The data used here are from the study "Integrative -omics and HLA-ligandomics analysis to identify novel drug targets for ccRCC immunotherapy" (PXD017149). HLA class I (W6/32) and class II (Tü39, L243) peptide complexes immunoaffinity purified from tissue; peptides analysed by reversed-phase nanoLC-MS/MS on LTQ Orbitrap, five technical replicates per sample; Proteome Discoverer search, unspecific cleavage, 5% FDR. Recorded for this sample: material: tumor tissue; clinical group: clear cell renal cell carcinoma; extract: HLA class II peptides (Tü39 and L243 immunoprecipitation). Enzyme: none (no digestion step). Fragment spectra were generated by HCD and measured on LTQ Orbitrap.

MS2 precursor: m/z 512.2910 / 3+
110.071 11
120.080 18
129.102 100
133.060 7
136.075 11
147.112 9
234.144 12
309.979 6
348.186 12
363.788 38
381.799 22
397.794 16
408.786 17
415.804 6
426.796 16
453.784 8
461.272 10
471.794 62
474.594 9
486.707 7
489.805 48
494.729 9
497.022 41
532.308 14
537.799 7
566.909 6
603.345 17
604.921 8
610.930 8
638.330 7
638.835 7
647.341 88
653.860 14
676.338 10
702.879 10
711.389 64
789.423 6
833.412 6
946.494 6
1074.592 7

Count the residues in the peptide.
13 residues.

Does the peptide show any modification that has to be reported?
No, none to report.

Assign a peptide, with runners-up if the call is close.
{"IKLREYEAALNSK": "99%"}

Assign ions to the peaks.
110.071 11 unassigned
120.080 18 unassigned
129.102 100 y1-H2O
133.060 7 unassigned
136.075 11 Y immonium
147.112 9 y1
234.144 12 y2
309.979 6 unassigned
348.186 12 y3
363.788 38 unassigned
381.799 22 unassigned
397.794 16 unassigned
408.786 17 unassigned
415.804 6 unassigned
426.796 16 unassigned
453.784 8 unassigned
461.272 10 y4
471.794 62 unassigned
474.594 9 y12+++
486.707 7 unassigned
489.805 48 unassigned
494.729 9 unassigned
497.022 41 unassigned
532.308 14 y5
537.799 7 b9++
566.909 6 unassigned
603.345 17 y6
604.921 8 unassigned
610.930 8 unassigned
638.330 7 y11-H2O++
638.835 7 y11-H2O++ iso1
647.341 88 y11++
653.860 14 unassigned
676.338 10 unassigned
702.879 10 y12-NH3++
711.389 64 y12++
789.423 6 unassigned
833.412 6 unassigned
946.494 6 unassigned
1074.592 7 b9